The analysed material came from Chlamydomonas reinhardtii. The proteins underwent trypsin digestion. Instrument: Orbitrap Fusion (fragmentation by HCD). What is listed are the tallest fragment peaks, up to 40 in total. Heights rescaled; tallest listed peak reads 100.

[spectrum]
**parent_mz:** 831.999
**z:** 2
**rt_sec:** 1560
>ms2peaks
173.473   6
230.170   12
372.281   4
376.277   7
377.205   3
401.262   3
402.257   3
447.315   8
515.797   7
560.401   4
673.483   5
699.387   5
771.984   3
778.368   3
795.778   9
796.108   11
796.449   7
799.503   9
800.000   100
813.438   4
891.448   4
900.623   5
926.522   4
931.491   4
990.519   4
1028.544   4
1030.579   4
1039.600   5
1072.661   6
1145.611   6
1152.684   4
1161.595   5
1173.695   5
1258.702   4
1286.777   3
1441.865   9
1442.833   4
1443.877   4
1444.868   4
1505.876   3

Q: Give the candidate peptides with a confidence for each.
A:
1. [TMT6plex]-M[Oxidation]ITGDNILIAK[TMT6plex], very strong

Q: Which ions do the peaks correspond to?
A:
- intact tag, 230.17
- y1, 376.28
- b1, 377.21
- y2, 447.32
- y3, 560.40
- y4, 673.48
- b5-CH4SO, 699.39
- precursor-CH4SO 2+, 800.00
- b6-CH4SO, 813.44
- y6, 900.62
- b7-CH4SO, 926.52
- b7, 990.52
- b8-CH4SO, 1039.60
- y8, 1072.66
- b9-CH4SO, 1152.68
- y9, 1173.70
- y10, 1286.78

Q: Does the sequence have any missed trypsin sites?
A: Count: 0.

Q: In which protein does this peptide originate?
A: Plasma membrane ATPase (CHLRE_03g164600v5, A8IFK0), residues 495 to 505 (shared; other genes: 1).

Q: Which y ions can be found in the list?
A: y1, y2, y3, y4, y6, y8, y9 and y10.

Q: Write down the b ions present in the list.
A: b1 and b7.